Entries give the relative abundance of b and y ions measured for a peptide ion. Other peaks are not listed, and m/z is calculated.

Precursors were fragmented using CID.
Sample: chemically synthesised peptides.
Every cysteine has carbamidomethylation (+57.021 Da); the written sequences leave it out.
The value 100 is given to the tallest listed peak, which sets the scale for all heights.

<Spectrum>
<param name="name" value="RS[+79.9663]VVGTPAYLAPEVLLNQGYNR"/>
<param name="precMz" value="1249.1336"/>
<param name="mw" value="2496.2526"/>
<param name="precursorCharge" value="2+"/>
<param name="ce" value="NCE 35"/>
<mz>452.225 509.247 522.244 579.265 598.297 637.305 680.313 743.904 751.348 777.365 848.403 860.954 864.432 977.516 988.515 1011.466 1023.525 1038.050 1076.585 1124.550 1162.078 1171.083 1195.587 1205.627 1302.680 1373.717 1421.682 1486.801 1520.751 1633.835 1649.865 1720.902 1746.919 1817.954 1860.962 1919.002 1976.024 1989.021</mz>
<intensity>1.0 7.0 23.0 7.0 1.0 3.0 4.0 4.0 27.0 2.0 7.0 1.0 20.0 18.0 2.0 9.0 3.0 4.0 25.0 25.0 2.0 5.0 41.0 7.0 100.0 51.0 6.0 13.0 5.0 15.0 22.0 5.0 6.0 80.0 6.0 13.0 16.0 4.0</intensity>
<ann>"y3" "y4" "b4" "b5" "b11²⁺" "y5" "b6" "y13²⁺" "y6" "b7" "b8" "y15²⁺" "y7" "y8" "y18²⁺" "b9" "b19²⁺" "y19²⁺" "y9" "b10" "b21²⁺" "y21²⁺" "b11" "y10" "y11" "y12" "b13" "y13" "b14" "b15" "y14" "y15" "b16" "y16" "b17" "y17" "y18" "b18"</ann>
</Spectrum>

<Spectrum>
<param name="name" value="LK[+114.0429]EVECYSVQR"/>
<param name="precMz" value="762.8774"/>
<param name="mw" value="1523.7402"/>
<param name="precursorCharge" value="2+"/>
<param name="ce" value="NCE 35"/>
<mz>303.178 356.229 357.195 402.246 471.211 485.272 489.278 584.340 585.266 652.341 706.335 713.383 812.372 873.413 941.415 1036.477 1040.483 1123.509 1169.526 1222.577 1350.636</mz>
<intensity>12.0 18.0 2.0 8.0 6.0 28.0 32.0 27.0 4.0 21.0 46.0 21.0 46.0 8.0 69.0 18.0 57.0 8.0 100.0 11.0 7.0</intensity>
<ann>"y2" "b2" "b5²⁺" "y3" "y7²⁺" "b3" "y4" "b4" "y9²⁺" "y5" "y10²⁺" "b5" "y6" "b6" "y7" "b7" "y8" "b8" "y9" "b9" "b10"</ann>
</Spectrum>

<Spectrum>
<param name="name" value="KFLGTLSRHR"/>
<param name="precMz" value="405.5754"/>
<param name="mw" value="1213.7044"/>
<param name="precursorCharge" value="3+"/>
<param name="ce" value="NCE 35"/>
<mz>175.119 276.171 312.178 334.701 374.224 385.225 389.255 413.736 446.276 452.274 468.279 470.278 520.804 543.812</mz>
<intensity>9.0 2.0 2.0 1.0 3.0 14.0 10.0 11.0 2.0 1.0 2.0 44.0 11.0 100.0</intensity>
<ann>"y1" "b2" "y2" "y5²⁺" "b7²⁺" "y6²⁺" "b3" "y7²⁺" "b4" "b8²⁺" "y3" "y8²⁺" "b9²⁺" "y9²⁺"</ann>
</Spectrum>

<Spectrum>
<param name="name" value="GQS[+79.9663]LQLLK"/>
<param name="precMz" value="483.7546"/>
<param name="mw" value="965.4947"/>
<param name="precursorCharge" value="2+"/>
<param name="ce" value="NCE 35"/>
<mz>147.113 186.087 251.173 260.197 307.715 353.086 373.281 391.215 455.244 466.170 501.340 594.228 614.424 707.312 781.422 820.396</mz>
<intensity>14.0 20.0 1.0 26.0 3.0 16.0 44.0 3.0 63.0 100.0 37.0 27.0 25.0 10.0 51.0 25.0</intensity>
<ann>"y1" "b2" "y4²⁺" "y2" "y5²⁺" "b3" "y3" "y6²⁺" "y7²⁺" "b4" "y4" "b5" "y5" "b6" "y6" "b7"</ann>
</Spectrum>

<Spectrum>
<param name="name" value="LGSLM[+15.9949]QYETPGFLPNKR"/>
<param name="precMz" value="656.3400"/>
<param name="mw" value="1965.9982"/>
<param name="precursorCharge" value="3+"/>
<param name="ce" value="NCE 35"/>
<mz>258.145 303.214 314.200 371.229 387.735 416.245 417.257 464.772 514.310 515.296 518.264 579.817 627.394 646.323 661.349 725.378 774.462 798.896 809.386 831.484 855.438 896.951 898.954 927.464 928.536 938.429 1029.584 1039.476 1193.551 1340.619</mz>
<intensity>7.0 1.0 2.0 2.0 6.0 3.0 12.0 76.0 40.0 36.0 5.0 21.0 12.0 5.0 13.0 60.0 11.0 100.0 4.0 10.0 19.0 3.0 27.0 39.0 42.0 6.0 3.0 6.0 2.0 2.0</intensity>
<ann>"b3" "y2" "y5²⁺" "b4" "y6²⁺" "y7²⁺" "y3" "y8²⁺" "y4" "y9²⁺" "b5" "y10²⁺" "y5" "b6" "y11²⁺" "y12²⁺" "y6" "y13²⁺" "b7" "y7" "y14²⁺" "b16²⁺" "y15²⁺" "y16²⁺" "y8" "b8" "y9" "b9" "b11" "b12"</ann>
</Spectrum>

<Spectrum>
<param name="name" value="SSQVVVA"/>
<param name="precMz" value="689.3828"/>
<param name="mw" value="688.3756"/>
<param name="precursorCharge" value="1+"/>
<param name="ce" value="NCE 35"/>
<mz>303.130 402.198 501.267 515.319 600.335</mz>
<intensity>2.0 10.0 65.0 1.0 100.0</intensity>
<ann>"b3" "b4" "b5" "y5" "b6"</ann>
</Spectrum>